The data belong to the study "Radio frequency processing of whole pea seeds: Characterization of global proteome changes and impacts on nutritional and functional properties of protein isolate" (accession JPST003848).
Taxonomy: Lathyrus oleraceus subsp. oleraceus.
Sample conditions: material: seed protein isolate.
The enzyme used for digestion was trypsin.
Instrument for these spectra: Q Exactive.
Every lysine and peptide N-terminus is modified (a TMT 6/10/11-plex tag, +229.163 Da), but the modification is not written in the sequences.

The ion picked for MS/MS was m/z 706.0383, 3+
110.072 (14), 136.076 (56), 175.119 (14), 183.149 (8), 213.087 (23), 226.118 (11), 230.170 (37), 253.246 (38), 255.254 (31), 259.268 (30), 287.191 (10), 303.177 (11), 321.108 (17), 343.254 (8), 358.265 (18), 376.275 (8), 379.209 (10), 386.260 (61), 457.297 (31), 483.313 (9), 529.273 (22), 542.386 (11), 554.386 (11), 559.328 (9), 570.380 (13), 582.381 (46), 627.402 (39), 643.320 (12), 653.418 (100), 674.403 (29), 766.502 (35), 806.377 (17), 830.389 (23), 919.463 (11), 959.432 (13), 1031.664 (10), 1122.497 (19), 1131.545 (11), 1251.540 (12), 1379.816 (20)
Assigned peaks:
b5 653.418
b2 386.260
Y immonium 136.076
b4 582.381
tag ion 230.170
b6 766.502
y7 830.389
y9 1122.497
a2 358.265
y1 175.119
H immonium 110.072
y8 959.432
y10 1251.540
a4 554.386
y3 379.209
b1 287.191
b3 483.313
Peptide matches: {"GVPVALVEYEGEQHGFR": 0.99}
Formula: C93[13C]4H147N24[15N]O28
Theoretical neutral mass: 2115.0952 Da
Precursor mass error: -1.0 ppm
Protein: Peptidase S9 prolyl oligopeptidase catalytic domain-containing protein (KIW84_054972, A0A9D4WX24)
Position in protein: 689-705
Observed mass: 2115.093 Da